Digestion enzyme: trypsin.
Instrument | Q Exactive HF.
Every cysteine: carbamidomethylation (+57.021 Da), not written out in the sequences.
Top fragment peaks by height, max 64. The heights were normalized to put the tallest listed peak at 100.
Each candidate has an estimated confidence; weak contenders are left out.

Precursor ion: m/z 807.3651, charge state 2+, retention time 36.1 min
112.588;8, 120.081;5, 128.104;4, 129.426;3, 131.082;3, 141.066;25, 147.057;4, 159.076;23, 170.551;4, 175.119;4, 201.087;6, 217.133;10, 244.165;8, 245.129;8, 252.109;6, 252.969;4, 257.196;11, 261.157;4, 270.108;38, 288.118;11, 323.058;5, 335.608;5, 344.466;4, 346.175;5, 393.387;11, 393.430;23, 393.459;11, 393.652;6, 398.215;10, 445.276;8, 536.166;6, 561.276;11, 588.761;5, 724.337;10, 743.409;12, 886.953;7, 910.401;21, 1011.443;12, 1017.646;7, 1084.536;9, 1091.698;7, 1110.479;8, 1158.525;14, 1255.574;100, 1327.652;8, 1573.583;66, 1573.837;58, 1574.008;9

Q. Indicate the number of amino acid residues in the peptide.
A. Residue count: 14.

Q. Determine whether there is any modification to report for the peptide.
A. Negative.

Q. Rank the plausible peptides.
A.
- GTEAPFTGEYYHNK 0.99

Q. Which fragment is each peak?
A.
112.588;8 [unknown], 120.081;5 [imm F], 128.104;4 [unknown], 129.426;3 [unknown], 131.082;3 [a2], 141.066;25 [b2-H2O], 147.057;4 [unknown], 159.076;23 [b2], 170.551;4 [unknown], 175.119;4 [unknown], 201.087;6 [int EA], 217.133;10 [int PF-CO], 244.165;8 [unknown], 245.129;8 [int PF], 252.109;6 [int HN], 252.969;4 [unknown], 257.196;11 [unknown], 261.157;4 [y2], 270.108;38 [b3-H2O], 288.118;11 [b3], 323.058;5 [unknown], 335.608;5 [unknown], 344.466;4 [unknown], 346.175;5 [int PFT], 393.387;11 [unknown], 393.430;23 [unknown], 393.459;11 [unknown], 393.652;6 [unknown], 398.215;10 [y3], 445.276;8 [unknown], 536.166;6 [unknown], 561.276;11 [y4], 588.761;5 [unknown], 724.337;10 [y5], 743.409;12 [unknown], 886.953;7 [unknown], 910.401;21 [y7], 1011.443;12 [y8], 1017.646;7 [unknown], 1084.536;9 [unknown], 1091.698;7 [unknown], 1110.479;8 [unknown], 1158.525;14 [y9], 1255.574;100 [y10], 1327.652;8 [unknown], 1573.583;66 [unknown], 1573.837;58 [unknown], 1574.008;9 [unknown]

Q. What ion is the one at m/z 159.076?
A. Identity of m/z 159.076: b2 - the first 2 residues (GT), charge 1+.

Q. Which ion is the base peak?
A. It is y10 at m/z 1255.574: the last 10 residues (PFTGEYYHNK), charge 1+.

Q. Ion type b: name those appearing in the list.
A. b2 and b3.